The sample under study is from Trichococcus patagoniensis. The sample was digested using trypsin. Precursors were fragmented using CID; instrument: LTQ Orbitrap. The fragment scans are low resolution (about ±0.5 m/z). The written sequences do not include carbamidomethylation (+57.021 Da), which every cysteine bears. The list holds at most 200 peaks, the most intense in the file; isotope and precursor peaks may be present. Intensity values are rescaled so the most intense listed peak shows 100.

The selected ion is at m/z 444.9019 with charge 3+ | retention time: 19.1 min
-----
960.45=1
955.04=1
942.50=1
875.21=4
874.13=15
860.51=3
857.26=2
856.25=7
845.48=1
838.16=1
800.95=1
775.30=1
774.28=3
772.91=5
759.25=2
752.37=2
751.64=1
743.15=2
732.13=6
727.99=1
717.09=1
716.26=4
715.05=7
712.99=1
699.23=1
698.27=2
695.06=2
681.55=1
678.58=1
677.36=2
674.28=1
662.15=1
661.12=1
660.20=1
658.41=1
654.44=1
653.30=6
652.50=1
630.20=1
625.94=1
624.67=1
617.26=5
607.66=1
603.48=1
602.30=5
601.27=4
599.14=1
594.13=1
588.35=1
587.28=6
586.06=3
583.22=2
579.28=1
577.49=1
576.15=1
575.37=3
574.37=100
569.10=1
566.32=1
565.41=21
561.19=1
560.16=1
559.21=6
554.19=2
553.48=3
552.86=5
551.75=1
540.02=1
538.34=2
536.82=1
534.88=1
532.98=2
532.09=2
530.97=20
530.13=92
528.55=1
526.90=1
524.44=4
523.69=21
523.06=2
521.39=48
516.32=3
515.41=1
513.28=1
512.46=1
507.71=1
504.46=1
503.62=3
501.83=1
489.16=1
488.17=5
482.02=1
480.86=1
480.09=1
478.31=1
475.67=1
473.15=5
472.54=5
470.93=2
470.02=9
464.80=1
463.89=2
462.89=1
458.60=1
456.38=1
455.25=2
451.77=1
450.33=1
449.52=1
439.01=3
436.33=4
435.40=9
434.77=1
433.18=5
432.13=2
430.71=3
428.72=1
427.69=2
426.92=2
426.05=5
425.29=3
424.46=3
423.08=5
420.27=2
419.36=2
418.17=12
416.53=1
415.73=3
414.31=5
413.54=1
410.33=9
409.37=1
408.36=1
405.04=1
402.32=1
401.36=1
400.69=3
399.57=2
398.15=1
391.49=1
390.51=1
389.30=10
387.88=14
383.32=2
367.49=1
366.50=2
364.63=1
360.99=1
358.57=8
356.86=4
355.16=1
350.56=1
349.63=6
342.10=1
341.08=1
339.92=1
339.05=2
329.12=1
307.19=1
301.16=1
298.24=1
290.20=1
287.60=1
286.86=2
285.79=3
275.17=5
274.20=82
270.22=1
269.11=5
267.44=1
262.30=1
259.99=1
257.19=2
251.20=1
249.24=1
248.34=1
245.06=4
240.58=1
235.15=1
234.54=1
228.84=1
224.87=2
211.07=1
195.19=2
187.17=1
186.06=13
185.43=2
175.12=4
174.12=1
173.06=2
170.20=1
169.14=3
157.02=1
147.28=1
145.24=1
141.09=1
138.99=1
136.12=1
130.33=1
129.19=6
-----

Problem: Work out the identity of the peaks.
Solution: y1+ 175.12, b2+ 186.06, y2+ 274.20, y3+ 389.30, y7++ 430.71, b4+ 473.15, y4+ 488.17, y4+ M+1 489.16, b9-H2O++ 521.39, y8++ 523.69, b9++ 530.13, y9-H2O++ 565.41, y9++ 574.37, b5+ 601.27, y5+ 617.26, y7+ 860.51

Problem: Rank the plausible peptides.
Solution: GKTWKDEVDVR [confident, 99%]

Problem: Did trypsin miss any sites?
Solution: Count: 2. Location: after K2 and K5.

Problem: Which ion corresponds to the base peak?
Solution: Peak m/z 574.37 -> y9++: the last 9 residues (TWKDEVDVR), charge 2+.

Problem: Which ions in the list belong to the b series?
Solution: b2, b4, b5 and b9.